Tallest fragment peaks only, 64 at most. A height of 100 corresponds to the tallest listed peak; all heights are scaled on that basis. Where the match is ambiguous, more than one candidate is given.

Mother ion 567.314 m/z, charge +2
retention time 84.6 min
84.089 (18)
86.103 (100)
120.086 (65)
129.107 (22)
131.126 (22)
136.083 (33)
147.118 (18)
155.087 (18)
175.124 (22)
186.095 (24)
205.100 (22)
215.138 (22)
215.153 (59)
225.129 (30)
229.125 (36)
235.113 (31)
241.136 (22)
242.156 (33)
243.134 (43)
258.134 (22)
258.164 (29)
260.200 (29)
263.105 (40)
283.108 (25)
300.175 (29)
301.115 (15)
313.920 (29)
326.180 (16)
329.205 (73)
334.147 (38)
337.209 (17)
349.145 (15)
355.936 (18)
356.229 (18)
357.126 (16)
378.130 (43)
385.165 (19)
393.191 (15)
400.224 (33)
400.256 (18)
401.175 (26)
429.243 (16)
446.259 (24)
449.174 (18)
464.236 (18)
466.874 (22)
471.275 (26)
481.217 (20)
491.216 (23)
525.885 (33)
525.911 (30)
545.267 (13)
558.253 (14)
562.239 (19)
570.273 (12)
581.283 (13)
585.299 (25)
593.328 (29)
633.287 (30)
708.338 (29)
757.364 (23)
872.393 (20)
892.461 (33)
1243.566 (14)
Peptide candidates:
1. IQALDFDAIK (0.90)
PTMs: none
Formula: C52H84N12O16
Matched intensity: 14%
Bond coverage: 6 of 9
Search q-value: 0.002
Measured neutral mass: 1132.613 Da
Order not fixed by the main ion series: I1-Q2, A3-L4, D7-A8
Labelled peaks:
m/z 147.12: y1 +K
m/z 260.20: y2 +I
m/z 446.26: y4 +DA
m/z 593.33: y5 +F
m/z 708.34: y6 +D
m/z 892.46: y8 +AL
m/z 242.16: b2 +IQ
m/z 429.24: y4-NH3
m/z 225.13: b2-NH3

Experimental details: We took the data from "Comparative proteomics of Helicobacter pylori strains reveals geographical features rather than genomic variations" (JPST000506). Conditions of this sample: organism: Helicobacter pylori. Protease used: trypsin.